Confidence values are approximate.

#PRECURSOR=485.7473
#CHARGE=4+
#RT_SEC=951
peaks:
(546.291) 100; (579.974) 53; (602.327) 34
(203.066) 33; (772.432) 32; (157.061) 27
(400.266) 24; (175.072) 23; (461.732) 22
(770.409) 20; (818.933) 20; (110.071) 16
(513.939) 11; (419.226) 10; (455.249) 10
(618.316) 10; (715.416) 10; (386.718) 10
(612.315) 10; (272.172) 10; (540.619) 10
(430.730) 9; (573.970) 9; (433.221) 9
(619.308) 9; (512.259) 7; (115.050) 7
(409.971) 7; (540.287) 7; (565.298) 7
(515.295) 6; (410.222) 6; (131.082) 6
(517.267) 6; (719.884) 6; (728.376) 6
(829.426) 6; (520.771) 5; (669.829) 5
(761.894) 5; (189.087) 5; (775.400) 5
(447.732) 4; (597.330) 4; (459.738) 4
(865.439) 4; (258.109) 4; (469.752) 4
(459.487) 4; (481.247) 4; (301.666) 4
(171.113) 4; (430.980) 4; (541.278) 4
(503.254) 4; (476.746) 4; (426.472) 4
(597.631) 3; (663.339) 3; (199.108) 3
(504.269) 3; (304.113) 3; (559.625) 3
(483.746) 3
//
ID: SDTPTIREMHGLSDKPR [confident, 99%]
PTMs: none; Intensity explained: 69%; Cleavages seen: 14 of 16; Organism: Akkermansia muciniphila; Neutral mass: 1938.960 Da; Residues whose order the peaks leave open: R7-E8, P16-R17
Annotated peaks: imm(H) = 110.071 | int. GL = 171.113 | a2 = 175.072 | int. TP = 199.108 | b2 = 203.066 | y2 = 272.172 | y5^2 = 301.666 | b3 = 304.113 | y7^2 = 386.718 | y3 = 400.266 | y14^4 = 409.971 | y14^4+i = 410.222 | y8^2 = 455.249 | prec-18^4 = 481.247 | y9-17^2 = 512.259 | y13^3 = 513.939 | y4 = 515.295 | y9^2 = 520.771 | y14^3 = 546.291 | y15^3 = 579.974 | y5 = 602.327 | y16^3 = 618.316 | y11^2 = 663.339 | b12^2 = 669.829 | y6 = 715.416 | y12^2 = 719.884 | int. PTIREM = 728.376 | y13-17^2 = 761.894 | y13^2 = 770.409 | y7 = 772.432 | y14^2 = 818.933

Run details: Sample source (organism): Akkermansia muciniphila ATCC BAA-835. Sample conditions: strain: MucT (ATCC BAA-835); material: cells; medium: basal medium; treatment: vehicle control; time: 21 h. The sample was digested using trypsin. Acquisition details: instrument Orbitrap Exploris 480, fragmentation HCD.